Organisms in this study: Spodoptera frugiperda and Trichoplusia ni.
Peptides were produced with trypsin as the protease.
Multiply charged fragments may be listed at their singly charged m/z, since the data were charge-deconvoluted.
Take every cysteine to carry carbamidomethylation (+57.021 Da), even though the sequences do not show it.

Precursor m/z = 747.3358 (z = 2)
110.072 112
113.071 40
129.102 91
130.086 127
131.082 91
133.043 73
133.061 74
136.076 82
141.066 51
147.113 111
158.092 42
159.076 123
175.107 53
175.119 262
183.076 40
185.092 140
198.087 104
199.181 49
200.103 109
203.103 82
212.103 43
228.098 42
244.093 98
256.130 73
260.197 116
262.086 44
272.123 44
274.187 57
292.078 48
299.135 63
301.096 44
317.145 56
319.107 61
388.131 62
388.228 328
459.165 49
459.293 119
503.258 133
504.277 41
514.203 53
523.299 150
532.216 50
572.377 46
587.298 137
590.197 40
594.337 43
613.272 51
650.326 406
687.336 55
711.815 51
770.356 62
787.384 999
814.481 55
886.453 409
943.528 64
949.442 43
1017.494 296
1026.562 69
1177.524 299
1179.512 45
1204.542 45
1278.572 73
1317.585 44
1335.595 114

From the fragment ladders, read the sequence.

The precursor is at m/z 747.3358, its charge is 2+, and its neutral mass is 1492.657 Da.

y series, read from the C-terminus, starting from water plus a proton (19.018):
y1 175.119: +156.101 = R
y2 274.187: +99.068 = V
y3 388.228: +114.041 = N
y4 503.258: +115.030 = D
y5 650.326: +147.068 = F
y6 787.384: +137.058 = H
y7 886.453: +99.069 = V
y8 1017.494: +131.041 = M
y9 1177.524: +160.030 = C(+57.02)
y10 1278.572: +101.048 = T
y11 1335.595: +57.023 = G
Whole peptide (MH+) minus the last y ion: 158.07 = possibly A + S, or G + T (order not shown)

The b series goes from the N-terminus, and its starting value is a proton (1.007):
b2 159.076: +158.069 = possibly A + S, or G + T (order not shown)
b4 317.145: +158.069 = possibly A + S, or G + T (order not shown)

Reading, N- to C-terminus: [gap 158.069]GTCMVHFDNVR (unresolved stretches are given as masses).

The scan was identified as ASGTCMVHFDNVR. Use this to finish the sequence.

158.069 = AS (calculated 158.069)
The peptide's calculated mass is 1492.655 Da.

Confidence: 99%
Fragment annotation: 175.119 (y1+); 274.187 (y2+); 388.228 (y3+); 503.258 (y4+); 650.326 (y5+); 787.384 (y6+); 886.453 (y7+); 1017.494 (y8+); 1177.524 (y9+); 1278.572 (y10+); 1335.595 (y11+); 711.815 (y12++); 159.076 (b2+); 317.145 (b4+); 158.092 (y1-NH3+); 770.356 (y6-NH3+); 1317.585 (y11-H2O+); 141.066 (b2-H2O+); 198.087 (b3-H2O+); 299.135 (b4-H2O+); 459.165 (b5-H2O+); 131.082 (a2+); 262.086 (int. TC); 292.078 (int. CM); 301.096 (int. GTC-H2O); 319.107 (int. GTC); 514.203 (int. HFDN); 110.072 (imm. H); 133.043 (imm. C(cam))